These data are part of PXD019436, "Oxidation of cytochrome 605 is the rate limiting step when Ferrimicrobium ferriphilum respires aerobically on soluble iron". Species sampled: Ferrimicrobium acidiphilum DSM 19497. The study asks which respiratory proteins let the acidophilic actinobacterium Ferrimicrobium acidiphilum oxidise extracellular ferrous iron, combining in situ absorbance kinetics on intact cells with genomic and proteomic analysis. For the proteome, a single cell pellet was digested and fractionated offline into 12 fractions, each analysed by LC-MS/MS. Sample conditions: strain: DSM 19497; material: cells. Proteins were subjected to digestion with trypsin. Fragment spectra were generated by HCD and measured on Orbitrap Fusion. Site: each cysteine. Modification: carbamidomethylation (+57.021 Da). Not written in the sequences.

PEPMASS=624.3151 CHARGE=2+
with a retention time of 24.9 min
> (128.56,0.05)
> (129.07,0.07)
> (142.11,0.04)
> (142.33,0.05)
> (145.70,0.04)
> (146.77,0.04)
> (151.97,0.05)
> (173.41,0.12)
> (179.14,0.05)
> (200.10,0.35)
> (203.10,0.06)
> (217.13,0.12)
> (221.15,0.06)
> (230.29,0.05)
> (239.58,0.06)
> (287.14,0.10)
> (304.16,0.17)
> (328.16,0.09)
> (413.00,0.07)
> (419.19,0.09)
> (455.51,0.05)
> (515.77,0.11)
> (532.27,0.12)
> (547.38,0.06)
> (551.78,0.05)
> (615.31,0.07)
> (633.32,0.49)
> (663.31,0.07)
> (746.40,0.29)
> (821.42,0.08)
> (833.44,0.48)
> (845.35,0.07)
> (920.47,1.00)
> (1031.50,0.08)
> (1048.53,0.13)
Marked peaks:
304.16	y(2)
419.19	y(3)
532.27	y(4)
633.32	y(5)
746.40	y(6)
833.44	y(7)
920.47	y(8)
1048.53	y(9)
129.07	b(2)
200.10	b(3)
328.16	b(4)
615.31	b(7)
287.14	y(2)-NH3
1031.50	y(9)-NH3
515.77	y(9)-H2O^2
551.78	y(10)-NH3^2
Proposed peptides:
1. GAAQSSITLDER, confident
Mods: none
Mass error: +0.2 ppm
Protein: Uncharacterized protein (FEAC_14830, A0A0D8FU88)
Location: 120-131
Protein's organism: Ferrimicrobium acidiphilum
Termini: one end was not made by the enzyme